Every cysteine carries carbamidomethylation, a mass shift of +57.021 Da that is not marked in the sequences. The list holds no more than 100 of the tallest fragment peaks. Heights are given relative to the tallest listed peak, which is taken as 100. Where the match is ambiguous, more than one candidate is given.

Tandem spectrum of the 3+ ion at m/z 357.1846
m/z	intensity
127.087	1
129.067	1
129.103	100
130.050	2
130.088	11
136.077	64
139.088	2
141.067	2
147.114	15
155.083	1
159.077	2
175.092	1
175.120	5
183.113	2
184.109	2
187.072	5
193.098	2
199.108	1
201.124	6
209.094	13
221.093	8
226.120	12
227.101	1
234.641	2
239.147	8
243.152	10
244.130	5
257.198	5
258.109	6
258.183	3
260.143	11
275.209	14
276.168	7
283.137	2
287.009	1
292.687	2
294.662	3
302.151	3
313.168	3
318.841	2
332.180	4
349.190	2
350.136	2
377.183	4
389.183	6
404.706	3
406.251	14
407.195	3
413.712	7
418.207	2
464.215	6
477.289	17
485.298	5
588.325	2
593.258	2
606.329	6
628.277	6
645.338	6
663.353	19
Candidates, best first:
1. DKYGEAMKK (near certain)
PTMs: none
Molecular formula: C46H76N12O15S
Error: +4.3 ppm
Bonds covered: 8 of 8
Residues whose order the peaks leave open: none
Marked peaks: 129.103 y1-H2O, 130.088 y1-NH3, 136.077 imm(Y), 147.114 y1, 159.077 internal GE-CO, 187.072 internal GE, 193.098 internal YG-CO, 221.093 internal YG, 226.120 b2-H2O, 227.101 b2-NH3, 239.147 y4 2+, 244.130 b2, 257.198 y2-H2O, 258.109 internal GEA, 258.183 y2-NH3, 260.143 internal MK, 275.209 y2, 294.662 y5-H2O 2+, 318.841 y8 3+, 332.180 y6 2+, 349.190 internal KYG, 350.136 internal YGE, 389.183 b3-H2O, 404.706 y7-H2O 2+, 406.251 y3, 407.195 b3, 413.712 y7 2+, 464.215 b4, 477.289 y4, 588.325 y5-H2O, 593.258 b5, 606.329 y5, 645.338 y6-H2O, 663.353 y6

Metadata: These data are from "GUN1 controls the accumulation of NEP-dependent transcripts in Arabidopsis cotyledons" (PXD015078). The sample originates from Arabidopsis thaliana. The sample: strain: Col-0; genotype: wild type; material: seedlings (cotyledons); treatment: lincomycin; time: 6 days after sowing; extract: soluble protein fraction. The digestion used trypsin. The mass spectrometer was Q Exactive.